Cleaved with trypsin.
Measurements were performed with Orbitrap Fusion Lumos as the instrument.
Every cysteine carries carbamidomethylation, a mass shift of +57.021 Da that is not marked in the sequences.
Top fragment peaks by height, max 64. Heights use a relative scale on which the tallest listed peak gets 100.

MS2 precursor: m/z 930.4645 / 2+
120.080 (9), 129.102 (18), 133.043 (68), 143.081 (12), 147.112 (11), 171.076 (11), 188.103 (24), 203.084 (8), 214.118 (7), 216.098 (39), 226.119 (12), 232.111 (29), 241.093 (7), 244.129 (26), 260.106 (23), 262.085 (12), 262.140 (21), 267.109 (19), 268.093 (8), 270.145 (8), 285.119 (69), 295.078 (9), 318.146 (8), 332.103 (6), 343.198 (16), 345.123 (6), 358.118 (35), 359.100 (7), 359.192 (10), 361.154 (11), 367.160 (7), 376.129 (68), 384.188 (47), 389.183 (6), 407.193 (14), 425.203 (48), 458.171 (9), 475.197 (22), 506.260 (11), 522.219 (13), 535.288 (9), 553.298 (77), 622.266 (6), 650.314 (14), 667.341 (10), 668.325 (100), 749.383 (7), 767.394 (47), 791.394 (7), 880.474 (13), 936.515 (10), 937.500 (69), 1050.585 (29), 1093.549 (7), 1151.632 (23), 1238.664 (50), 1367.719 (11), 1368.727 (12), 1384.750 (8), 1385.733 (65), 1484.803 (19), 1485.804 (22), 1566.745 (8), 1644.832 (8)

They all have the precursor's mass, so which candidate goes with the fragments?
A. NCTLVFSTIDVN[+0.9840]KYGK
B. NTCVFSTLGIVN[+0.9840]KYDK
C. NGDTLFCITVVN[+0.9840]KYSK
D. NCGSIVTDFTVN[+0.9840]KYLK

Candidate B. The matched b and y ions number 4 for A, 18 for B, 1 for C and 2 for D.

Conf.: 0.98
Ions assigned: 147.11 (y1) | 262.14 (y2) | 425.20 (y3) | 553.30 (y4) | 668.33 (y5) | 767.39 (y6) | 880.47 (y7) | 937.50 (y8) | 1050.59 (y9) | 1151.63 (y10) | 1238.66 (y11) | 1385.73 (y12) | 1484.80 (y13) | 1644.83 (y14) | 216.10 (b2) | 376.13 (b3) | 475.20 (b4) | 622.27 (b5) | 129.10 (y1-H2O) | 244.13 (y2-H2O) | 407.19 (y3-H2O) | 535.29 (y4-H2O) | 650.31 (y5-H2O) | 749.38 (y6-H2O) | 1367.72 (y12-H2O) | 358.12 (b3-H2O) | 359.10 (b3-NH3) | 458.17 (b4-NH3) | 188.10 (a2) | 232.11 (internal-CV-CO) | 260.11 (internal-CV) | 262.09 (internal-TC) | 343.20 (internal-VN[+0.9840]K) | 359.19 (internal-STLG) | 361.15 (internal-TCV) | 506.26 (internal-VN[+0.9840]KY) | 522.22 (internal-N[+0.9840]KYD) | 120.08 (F immonium) | 133.04 (C(cam) immonium) | 1368.73 (y12-H2O M+1) | 1485.80 (y13 M+1)